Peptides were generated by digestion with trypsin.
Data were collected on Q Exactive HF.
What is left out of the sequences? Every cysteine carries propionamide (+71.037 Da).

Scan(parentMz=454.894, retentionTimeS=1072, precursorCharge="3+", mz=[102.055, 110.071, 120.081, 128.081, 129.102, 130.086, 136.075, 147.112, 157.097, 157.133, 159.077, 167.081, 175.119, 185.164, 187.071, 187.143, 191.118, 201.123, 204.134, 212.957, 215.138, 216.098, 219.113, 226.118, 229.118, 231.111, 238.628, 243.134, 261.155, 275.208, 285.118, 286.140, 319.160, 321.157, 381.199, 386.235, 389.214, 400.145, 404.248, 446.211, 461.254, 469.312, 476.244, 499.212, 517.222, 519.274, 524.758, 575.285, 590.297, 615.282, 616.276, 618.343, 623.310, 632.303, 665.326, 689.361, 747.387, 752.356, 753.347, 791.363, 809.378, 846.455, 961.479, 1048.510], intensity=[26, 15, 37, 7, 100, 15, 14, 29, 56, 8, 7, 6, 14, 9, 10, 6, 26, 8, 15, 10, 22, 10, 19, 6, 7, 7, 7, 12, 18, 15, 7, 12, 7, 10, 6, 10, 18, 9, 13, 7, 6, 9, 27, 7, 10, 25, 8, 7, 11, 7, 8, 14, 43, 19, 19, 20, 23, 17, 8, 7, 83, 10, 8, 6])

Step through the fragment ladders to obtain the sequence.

From precursor m/z 454.894 and charge 3+, the neutral mass comes to 1361.660 Da.

y ions in order from the C-terminus, measured from water plus a proton (19.018):
y1 147.112: +128.094 = K
y2 275.208: +128.096 = K
y3 404.248: +129.040 = E
y4 519.274: +115.026 = maybe D
y5 618.343: +99.069 = V
y6 747.387: +129.044 = E
y7 846.455: +99.068 = V
y8 961.479: +115.024 = D
y9 1048.510: +87.031 = S
Difference between MH+ and the last y ion: 314.16 = maybe K + W, or Q + W; order not shown

Series: b; read from: N-terminus; start: a proton (1.007):
b(n) 157.097: +156.090 = maybe R, or G + V; order not shown
b(n) 517.222: +360.125 = maybe C(+71.04) + W; order not shown

The complement of y 1048.510 lies 158.07 from b 157.097: maybe A + S, or G + T; order not shown

The steps fix [156.090][158.07]SDVEV[115.026]EKK, where a mass stands for residues that they leave open.

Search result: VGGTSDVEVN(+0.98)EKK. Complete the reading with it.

Gap 156.090 -> VG (156.090)
Gap 158.07 -> GT (158.069)
Gap 115.026 -> N(+0.98) (115.027)
Peptide mass: 1361.667 Da (calculated).

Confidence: 0.99
What each peak is: 129.102 is a2, 157.097 is b2, 147.112 is y1, 102.055 is E immonium, 519.274 is y4, 747.387 is y6, 632.303 is y12^2, 130.086 is y1-17, 275.208 is y2, 618.343 is y5, 404.248 is y3, 517.222 is b6, 216.098 is internal GGT, 846.455 is y7, 386.235 is y3-18, 201.123 is internal VE-28, 524.758 is y9^2, 961.479 is y8, 499.212 is b6-18, 575.285 is y10^2, 229.118 is internal VE, 159.077 is internal GT, 1048.510 is y9